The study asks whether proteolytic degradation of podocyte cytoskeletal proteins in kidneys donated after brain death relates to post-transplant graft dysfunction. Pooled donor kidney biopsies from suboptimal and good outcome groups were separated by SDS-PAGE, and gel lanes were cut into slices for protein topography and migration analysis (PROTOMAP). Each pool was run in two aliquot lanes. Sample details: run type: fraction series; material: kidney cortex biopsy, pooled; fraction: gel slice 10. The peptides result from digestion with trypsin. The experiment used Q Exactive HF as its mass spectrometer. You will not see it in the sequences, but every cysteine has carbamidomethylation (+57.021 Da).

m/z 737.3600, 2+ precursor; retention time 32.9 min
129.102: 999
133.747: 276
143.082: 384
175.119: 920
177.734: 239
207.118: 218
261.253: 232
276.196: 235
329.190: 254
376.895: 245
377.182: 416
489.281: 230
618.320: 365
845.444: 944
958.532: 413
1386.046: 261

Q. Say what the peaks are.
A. [(175.119, "y1+ +R"), (489.281, "y4+ +AKD"), (618.320, "y5+ +E"), (845.444, "y7+ +NI"), (958.532, "y8+ +L"), (143.082, "b2+ +AA")]

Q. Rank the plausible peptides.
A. AAEDELNIEAKDR (confident)

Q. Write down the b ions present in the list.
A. b2.